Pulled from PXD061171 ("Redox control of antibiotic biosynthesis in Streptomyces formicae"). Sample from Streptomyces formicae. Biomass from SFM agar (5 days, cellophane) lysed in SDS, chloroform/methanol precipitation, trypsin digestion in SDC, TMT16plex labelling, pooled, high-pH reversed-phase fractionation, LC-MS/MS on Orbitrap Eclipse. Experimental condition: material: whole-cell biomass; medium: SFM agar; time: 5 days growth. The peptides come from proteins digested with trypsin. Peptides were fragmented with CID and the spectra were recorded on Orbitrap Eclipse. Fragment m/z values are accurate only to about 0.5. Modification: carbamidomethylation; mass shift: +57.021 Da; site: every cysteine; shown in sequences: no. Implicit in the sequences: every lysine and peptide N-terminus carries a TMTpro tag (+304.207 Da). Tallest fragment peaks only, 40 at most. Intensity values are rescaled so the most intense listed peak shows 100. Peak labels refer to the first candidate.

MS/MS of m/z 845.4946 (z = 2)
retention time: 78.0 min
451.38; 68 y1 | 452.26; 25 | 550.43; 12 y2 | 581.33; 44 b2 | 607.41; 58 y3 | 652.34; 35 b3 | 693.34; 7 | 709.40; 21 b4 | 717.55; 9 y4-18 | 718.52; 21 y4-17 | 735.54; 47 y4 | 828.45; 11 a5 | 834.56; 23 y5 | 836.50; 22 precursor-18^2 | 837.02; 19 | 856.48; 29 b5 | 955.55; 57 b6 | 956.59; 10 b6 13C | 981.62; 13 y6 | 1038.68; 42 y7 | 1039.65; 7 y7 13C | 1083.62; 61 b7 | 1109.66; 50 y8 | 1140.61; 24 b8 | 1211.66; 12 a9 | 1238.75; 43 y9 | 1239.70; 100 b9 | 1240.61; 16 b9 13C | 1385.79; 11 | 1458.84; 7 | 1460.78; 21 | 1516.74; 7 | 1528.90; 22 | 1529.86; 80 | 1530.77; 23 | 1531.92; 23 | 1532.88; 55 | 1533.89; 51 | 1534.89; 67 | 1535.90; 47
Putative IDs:
1. FEAGFVQGVK - 0.99
PTMs: only the fixed ones
Molecular formula: C67[13C]14H126N14[15N]4O20
Precursor error: -0.0 ppm
Backbone bonds with an ion: 9 of 9
Neutral mass: 1688.975 Da
Residues the ladder does not order: none